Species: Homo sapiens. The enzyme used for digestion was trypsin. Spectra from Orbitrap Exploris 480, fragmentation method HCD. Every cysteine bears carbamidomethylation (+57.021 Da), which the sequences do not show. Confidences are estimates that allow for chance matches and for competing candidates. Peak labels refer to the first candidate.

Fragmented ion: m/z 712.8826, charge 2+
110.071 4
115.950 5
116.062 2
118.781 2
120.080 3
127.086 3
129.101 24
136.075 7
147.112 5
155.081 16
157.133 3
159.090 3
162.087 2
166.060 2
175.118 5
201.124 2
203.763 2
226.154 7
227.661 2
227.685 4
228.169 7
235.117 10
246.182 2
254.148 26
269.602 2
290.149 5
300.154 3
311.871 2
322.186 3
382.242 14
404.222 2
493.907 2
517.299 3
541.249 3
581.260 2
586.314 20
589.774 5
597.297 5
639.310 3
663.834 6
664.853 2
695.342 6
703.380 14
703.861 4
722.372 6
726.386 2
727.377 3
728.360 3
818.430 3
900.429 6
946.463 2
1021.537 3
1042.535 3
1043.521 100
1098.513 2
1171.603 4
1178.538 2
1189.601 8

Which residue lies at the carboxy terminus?
R (arginine).

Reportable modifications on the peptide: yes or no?
The answer is no.

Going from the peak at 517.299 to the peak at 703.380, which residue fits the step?
Difference 186.081, in line with tryptophan (W) (residue mass 186.079).

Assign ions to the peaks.
175.118 (y1), 404.222 (y4), 517.299 (y5), 703.380 (y6), 946.463 (y8), 1043.521 (y9), 1171.603 (y10), 586.314 (y10(2+)), 155.081 (b2), 254.148 (b3), 382.242 (b4), 722.372 (b7), 1021.537 (b9), 127.086 (a2), 226.154 (a3), 201.124 (int. IS), 228.169 (int. VK), 159.090 (Imm-W)

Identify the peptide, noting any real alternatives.
PGVKPQDWISAAR
Probability: 99%
Competing matches: none close

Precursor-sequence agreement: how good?
The mass error is -4.6 ppm, as the calculated m/z is 712.8859.

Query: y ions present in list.
y1, y4, y5, y6, y8, y9 and y10.

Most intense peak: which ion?
The signal at m/z 1043.521 corresponds to y9, namely the last 9 residues (PQDWISAAR), charge 1+.